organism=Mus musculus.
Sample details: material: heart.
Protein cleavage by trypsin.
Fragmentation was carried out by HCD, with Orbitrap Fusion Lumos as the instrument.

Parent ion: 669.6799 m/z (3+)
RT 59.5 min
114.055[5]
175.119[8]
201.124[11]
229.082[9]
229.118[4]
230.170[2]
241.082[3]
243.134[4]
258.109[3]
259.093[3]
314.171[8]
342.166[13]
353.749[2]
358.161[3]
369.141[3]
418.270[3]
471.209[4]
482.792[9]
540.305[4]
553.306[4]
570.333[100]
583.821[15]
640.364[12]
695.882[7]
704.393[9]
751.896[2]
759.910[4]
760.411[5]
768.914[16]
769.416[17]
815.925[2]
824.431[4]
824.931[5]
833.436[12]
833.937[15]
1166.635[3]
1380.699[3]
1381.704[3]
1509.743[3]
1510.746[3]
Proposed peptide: [Acetyl]-ADLEEQLSDEEK[TMTpro]VR
Estimated confidence: 0.99
Mods: acetylation on the N-terminus and a TMTpro tag on K12 | Formula: C78[13C]7H140N20[15N]2O33 | Theoretical neutral mass: 2006.0129 Da | Precursor error: +2.5 ppm | Bond coverage: 12 of 13 | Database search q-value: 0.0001 | Protein: F-actin-capping protein subunit alpha-2 (Capza2, P47754) | Location: 2-15 | Organism: Mus musculus | Observed mass: 2006.018 Da
Assignments: 175.119 [y1 +R]; 353.749 [y3^2 +K[TMTpro]V]; 418.270 [y4^2 +E]; 482.792 [y5^2 +E]; 540.305 [y6^2 +D]; 1166.635 [y7 +S]; 583.821 [y7^2]; 640.364 [y8^2 +L]; 704.393 [y9^2 +Q]; 768.914 [y10^2 +E]; 833.436 [y11^2 +E]; 114.055 [b1 +[Acetyl]-A]; 229.082 [b2 +D]; 342.166 [b3 +L]; 471.209 [b4 +E]; 695.882 [y9-NH3^2]; 759.910 [y10-H2O^2]; 824.431 [y11-H2O^2]; 314.171 [a3]; 201.124 [internal LS]; 229.118 [internal DL]; 241.082 [internal EE-H2O]; 243.134 [internal LE]; 258.109 [internal EQ]; 259.093 [internal EE]; 358.161 [internal DLE]; 760.411 [y10-H2O^2 isotope]; 769.416 [y10^2 isotope]; 824.931 [y11-H2O^2 isotope]; 833.937 [y11^2 isotope]